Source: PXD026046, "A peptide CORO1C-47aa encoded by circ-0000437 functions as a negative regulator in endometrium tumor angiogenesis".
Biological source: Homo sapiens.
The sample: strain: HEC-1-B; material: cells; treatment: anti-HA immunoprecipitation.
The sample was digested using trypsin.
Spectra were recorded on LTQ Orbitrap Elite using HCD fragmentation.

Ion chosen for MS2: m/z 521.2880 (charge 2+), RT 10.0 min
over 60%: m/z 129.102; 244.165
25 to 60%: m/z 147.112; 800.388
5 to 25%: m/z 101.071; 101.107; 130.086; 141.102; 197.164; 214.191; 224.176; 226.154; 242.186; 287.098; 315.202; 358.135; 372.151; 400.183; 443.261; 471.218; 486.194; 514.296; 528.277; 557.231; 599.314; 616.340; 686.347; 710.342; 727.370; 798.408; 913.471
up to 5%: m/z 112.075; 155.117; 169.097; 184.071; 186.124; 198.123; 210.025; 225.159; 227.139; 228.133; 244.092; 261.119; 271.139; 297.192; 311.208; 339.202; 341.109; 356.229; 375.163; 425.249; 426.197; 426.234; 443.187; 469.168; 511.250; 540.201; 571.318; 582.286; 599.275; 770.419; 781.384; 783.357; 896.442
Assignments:
  101.071 Q immonium
  101.107 a1
  129.102 y1-H2O
  130.086 y1-NH3
  141.102 int(AP-CO)
  147.112 y1
  169.097 int(AP)
  214.191 a2
  224.176 b2-H2O
  225.159 b2-NH3
  226.154 y2-H2O
  227.139 y2-NH3
  228.133 int(LN)
  242.186 b2
  244.092 int(D(+57.02)A)
  244.165 y2
  271.139 int(AQA)
  287.098 int(ND(+57.02))
  297.192 y3-H2O
  315.202 y3
  339.202 b3-NH3
  356.229 b3
  358.135 int(ND(+57.02)A)
  372.151 int(D(+57.02)AQ)
  400.183 int(LND(+57.02))
  425.249 y4-H2O
  426.234 y4-NH3
  443.187 int(D(+57.02)AQA)
  443.261 y4
  471.218 int(LND(+57.02)A)
  486.194 int(ND(+57.02)AQ)
  511.250 b4-NH3
  514.296 y5
  528.277 b4
  571.318 a5
  582.286 b5-NH3
  599.314 b5
  686.347 y6
  710.342 b6-NH3
  727.370 b6
  770.419 a7
  781.384 b7-NH3
  783.357 y7-NH3
  798.408 b7
  800.388 y7
  896.442 y8-NH3
  913.471 y8
Matches:
- KLND(+57.02)AQAPK | 90%
Modifications: carbamidomethylation on D4
Theoretical neutral mass: 1040.5615 Da
Cleavages seen: 8 of 8
From protein: Immunoglobulin G-binding protein A (spa, P38507)
Precursor neutral mass: 1040.561 Da
Residues the ladder does not order: none